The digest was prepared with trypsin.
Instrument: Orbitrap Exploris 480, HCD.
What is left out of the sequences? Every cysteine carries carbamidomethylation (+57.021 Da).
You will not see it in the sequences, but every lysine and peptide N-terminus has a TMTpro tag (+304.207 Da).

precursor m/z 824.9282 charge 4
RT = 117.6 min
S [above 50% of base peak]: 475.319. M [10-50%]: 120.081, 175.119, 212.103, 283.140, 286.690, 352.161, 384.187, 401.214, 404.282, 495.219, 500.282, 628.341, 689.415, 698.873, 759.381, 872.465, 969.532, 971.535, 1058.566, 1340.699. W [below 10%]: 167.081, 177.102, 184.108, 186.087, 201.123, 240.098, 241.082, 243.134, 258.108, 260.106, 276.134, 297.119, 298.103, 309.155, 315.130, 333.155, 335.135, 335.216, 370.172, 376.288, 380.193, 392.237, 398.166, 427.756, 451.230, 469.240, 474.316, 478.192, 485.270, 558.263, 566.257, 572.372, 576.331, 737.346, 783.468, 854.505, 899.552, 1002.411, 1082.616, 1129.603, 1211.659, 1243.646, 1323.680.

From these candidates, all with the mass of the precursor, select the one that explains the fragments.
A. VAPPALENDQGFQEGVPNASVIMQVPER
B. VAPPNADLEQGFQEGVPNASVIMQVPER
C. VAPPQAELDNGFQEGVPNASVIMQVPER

Option B, VAPPNADLEQGFQEGVPNASVIMQVPER.

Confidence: almost certain, 99%
Ions assigned: [(175.119, "y1"), (401.214, "y3"), (500.282, "y4"), (628.341, "y5"), (759.381, "y6"), (380.193, "y6++"), (872.465, "y7"), (971.535, "y8"), (1058.566, "y9"), (1129.603, "y10"), (1243.646, "y11"), (1340.699, "y12"), (404.282, "b1"), (475.319, "b2"), (572.372, "b3"), (783.468, "b5"), (854.505, "b6"), (969.532, "b7"), (1082.616, "b8"), (1211.659, "b9"), (384.187, "y3-NH3"), (1323.680, "y12-NH3"), (376.288, "a1"), (184.108, "PN-CO internal"), (186.087, "NA internal"), (212.103, "PN internal"), (240.098, "EQ-H2O internal"), (243.134, "LE internal"), (258.108, "EQ internal"), (260.106, "MQ internal"), (276.134, "FQ internal"), (283.140, "PNA internal"), (297.119, "EQG-H2O internal"), (309.155, "PPN internal"), (315.130, "EQG internal"), (333.155, "QGF internal"), (370.172, "PNAS internal"), (398.166, "PNAD internal"), (469.240, "PNASV internal"), (495.219, "PPNAD internal"), (120.081, "immonium F")]
Further peaks fit a co-eluting peptide: DVGLPLCQALVEAEDGNPDR [z=3] - y5 558.263, b3 576.331, b4 689.415, b6 899.552, y9 1002.411